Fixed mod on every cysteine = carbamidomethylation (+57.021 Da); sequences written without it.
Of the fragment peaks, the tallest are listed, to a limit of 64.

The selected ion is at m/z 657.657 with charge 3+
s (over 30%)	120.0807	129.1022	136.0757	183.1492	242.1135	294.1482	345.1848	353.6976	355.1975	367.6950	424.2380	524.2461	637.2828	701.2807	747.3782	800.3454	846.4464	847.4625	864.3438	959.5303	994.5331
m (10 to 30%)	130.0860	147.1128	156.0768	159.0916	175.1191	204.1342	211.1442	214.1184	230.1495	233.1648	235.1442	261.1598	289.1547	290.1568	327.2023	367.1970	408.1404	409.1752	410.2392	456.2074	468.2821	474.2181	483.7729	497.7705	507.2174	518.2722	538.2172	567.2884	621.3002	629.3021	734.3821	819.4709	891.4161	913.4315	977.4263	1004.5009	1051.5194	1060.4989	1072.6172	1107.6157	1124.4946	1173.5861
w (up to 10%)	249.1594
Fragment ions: 147.1128 y_1 +K, 294.1482 y_2 +M[Oxidation], 409.1752 y_3 +D, 538.2172 y_4 +E, 701.2807 y_5 +Y, 864.3438 y_6 +Y, 977.4263 y_7 +L, 1124.4946 y_8 +F, 524.2461 b_4, 621.3002 b_5 +P, 734.3821 b_6 +I, 367.6950 b_6++, 847.4625 b_7 +L, 424.2380 b_7++, 994.5331 b_8 +F, 497.7705 b_8++, 1107.6157 b_9 +L, 129.1022 y_1-H2O, 130.0860 y_1-NH3, 474.2181 y_4-CH4SO, 637.2828 y_5-CH4SO, 800.3454 y_6-CH4SO, 913.4315 y_7-CH4SO, 1060.4989 y_8-CH4SO, 1173.5861 y_9-CH4SO, 507.2174 b_4-NH3, 230.1495 a_2, 819.4709 a_7, 183.1492 int(PI-CO), 211.1442 int(PI), 233.1648 int(LF-CO), 261.1598 int(LF), 408.1404 int(YED), 120.0807 Imm-F, 136.0757 Imm-Y
ID: KEEHPILFLYYEDM[Oxidation]K - 0.99
Calculated monoisotopic mass: 1969.9496 Da
Share of listed intensity explained: 61%
Bonds covered: 11 of 14
From protein: Sulfotransferase 1B1 (SULT1B1, O43704)
Location: 184-198
Protein's organism: Homo sapiens
Measured neutral mass: 1969.949 Da

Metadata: Organism(s): Homo sapiens. Experimental condition: clinical group: histologically normal; time: fetal; material: gut; extract: basic reversed-phase peptide fractionation; method: basic reversed-phase fractionation, LTQ Orbitrap Elite; fraction: 18. Protease for the digest: trypsin. These are HCD spectra.